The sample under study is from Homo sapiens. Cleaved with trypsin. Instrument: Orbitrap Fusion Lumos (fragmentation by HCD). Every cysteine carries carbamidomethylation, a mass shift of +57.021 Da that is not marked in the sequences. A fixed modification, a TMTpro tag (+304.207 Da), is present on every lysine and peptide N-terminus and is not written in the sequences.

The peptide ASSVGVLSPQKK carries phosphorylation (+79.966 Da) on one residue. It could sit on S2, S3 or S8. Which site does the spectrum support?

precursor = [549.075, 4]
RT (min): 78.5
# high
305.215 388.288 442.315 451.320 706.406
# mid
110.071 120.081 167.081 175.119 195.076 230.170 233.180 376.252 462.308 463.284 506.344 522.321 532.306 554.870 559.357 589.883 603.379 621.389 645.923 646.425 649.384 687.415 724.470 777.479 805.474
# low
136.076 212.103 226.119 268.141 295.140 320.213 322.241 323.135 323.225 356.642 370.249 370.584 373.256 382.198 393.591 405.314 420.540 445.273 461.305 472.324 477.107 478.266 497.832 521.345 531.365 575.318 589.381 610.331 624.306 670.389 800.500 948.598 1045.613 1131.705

The modified site is S8, giving ASSVGVLS[Phospho]PQKK. Compatible with b4 at 649.384, b5 at 706.406 and b6 at 805.474: S8. Not compatible: S3. Modification at S8 explains b2 at 463.284, b4 at 649.384 and b5 at 706.406; modification at S2 does not.

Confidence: 99%
Ion assignments:
internal PQ	226.119
whole tag	305.215
y4³⁺	370.249
y4³⁺ isotope	370.584
b1	376.252
y2²⁺	442.315
b2-H2O	445.273
y1	451.320
b2	463.284
y3-NH3²⁺	497.832
y3²⁺	506.344
a3	522.321
b3-H2O	532.306
y4²⁺	554.870
y5-H3PO4²⁺	589.381
a4	621.389
y6-H3PO4²⁺	645.923
y6-H3PO4²⁺ isotope	646.425
b4	649.384
b5	706.406
a6	777.479
b6	805.474